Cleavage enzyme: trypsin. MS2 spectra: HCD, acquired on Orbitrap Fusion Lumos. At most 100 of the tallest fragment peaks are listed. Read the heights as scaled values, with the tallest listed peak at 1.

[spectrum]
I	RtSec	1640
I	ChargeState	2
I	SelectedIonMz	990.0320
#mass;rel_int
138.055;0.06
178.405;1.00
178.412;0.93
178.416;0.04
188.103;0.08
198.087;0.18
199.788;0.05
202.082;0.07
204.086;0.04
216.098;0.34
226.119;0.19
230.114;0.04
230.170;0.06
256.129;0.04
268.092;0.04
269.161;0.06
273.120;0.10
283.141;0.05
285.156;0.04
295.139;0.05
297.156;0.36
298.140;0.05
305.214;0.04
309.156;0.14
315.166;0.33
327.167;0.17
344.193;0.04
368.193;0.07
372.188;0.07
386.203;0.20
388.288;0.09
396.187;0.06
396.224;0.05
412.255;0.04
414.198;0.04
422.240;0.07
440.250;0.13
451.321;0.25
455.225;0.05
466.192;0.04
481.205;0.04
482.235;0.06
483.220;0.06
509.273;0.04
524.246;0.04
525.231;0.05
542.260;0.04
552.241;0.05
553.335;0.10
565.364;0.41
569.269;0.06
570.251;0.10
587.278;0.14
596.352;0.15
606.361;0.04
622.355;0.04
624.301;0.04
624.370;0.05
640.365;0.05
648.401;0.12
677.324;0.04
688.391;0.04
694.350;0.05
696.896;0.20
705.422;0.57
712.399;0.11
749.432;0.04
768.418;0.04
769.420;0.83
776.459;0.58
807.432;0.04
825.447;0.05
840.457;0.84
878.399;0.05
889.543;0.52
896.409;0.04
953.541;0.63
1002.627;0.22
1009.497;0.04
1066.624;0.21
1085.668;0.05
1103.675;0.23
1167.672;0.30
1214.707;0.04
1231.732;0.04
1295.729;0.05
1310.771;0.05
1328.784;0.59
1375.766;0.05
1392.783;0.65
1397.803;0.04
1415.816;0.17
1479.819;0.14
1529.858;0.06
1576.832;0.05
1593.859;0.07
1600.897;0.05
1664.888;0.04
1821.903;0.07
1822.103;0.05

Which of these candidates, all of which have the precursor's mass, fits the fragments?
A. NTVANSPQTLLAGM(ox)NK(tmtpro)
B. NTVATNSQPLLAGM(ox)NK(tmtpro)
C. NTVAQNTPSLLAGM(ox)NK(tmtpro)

Answer: A, NTVANSPQTLLAGM(ox)NK(tmtpro).

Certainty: near certain, 99%
Fragment matches: 451.321: y1; 565.364: y2; 712.399: y3; 769.420: y4; 840.457: y5; 953.541: y6; 1066.624: y7; 1167.672: y8; 1295.729: y9; 1392.783: y10; 696.896: y10^2; 1479.819: y11; 1593.859: y12; 1664.888: y13; 216.098: b2; 315.166: b3; 386.203: b4; 587.278: b6; 648.401: y3-CH4SO; 705.422: y4-CH4SO; 776.459: y5-CH4SO; 889.543: y6-CH4SO; 1002.627: y7-CH4SO; 1103.675: y8-CH4SO; 1231.732: y9-CH4SO; 1328.784: y10-CH4SO; 1375.766: y10-NH3; 1415.816: y11-CH4SO; 1529.858: y12-CH4SO; 1576.832: y12-NH3; 1600.897: y13-CH4SO; 198.087: b2-H2O; 297.156: b3-H2O; 298.140: b3-NH3; 368.193: b4-H2O; 482.235: b5-H2O; 483.220: b5-NH3; 569.269: b6-H2O; 570.251: b6-NH3; 896.409: b9-NH3; 1009.497: b10-NH3; 188.103: a2; 202.082: internal NS; 226.119: internal PQ; 230.114: internal QT; 273.120: internal ANS; 285.156: internal VAN; 309.156: internal PQT-H2O; 327.167: internal PQT; 372.188: internal VANS; 414.198: internal SPQT; 440.250: internal PQTL; 553.335: internal PQTLL; 624.370: internal PQTLLA; 305.214: tag ion